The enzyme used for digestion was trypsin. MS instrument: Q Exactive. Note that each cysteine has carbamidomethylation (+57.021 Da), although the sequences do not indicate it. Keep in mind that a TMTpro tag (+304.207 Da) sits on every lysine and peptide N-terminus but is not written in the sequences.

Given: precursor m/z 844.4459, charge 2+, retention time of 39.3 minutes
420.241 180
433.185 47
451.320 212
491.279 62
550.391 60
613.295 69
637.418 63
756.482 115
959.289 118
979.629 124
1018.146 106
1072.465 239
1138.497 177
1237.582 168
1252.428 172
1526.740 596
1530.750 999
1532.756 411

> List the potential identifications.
{"DAGMENESVK": "secure, 99%"}

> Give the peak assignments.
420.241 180 b1
433.185 47 none
451.320 212 y1
491.279 62 b2
550.391 60 y2
613.295 69 none
637.418 63 y3
756.482 115 none
959.289 118 none
979.629 124 none
1018.146 106 none
1072.465 239 none
1138.497 177 b8
1237.582 168 b9
1252.428 172 none
1526.740 596 none
1530.750 999 none
1532.756 411 none

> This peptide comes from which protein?
Leucine zipper protein 1 (LUZP1, Q86V48), residues 710 to 719.

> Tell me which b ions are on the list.
b1, b2, b8 and b9.

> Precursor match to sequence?
Calculated m/z: 844.4445; error: +1.7 ppm.

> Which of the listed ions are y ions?
y1, y2 and y3.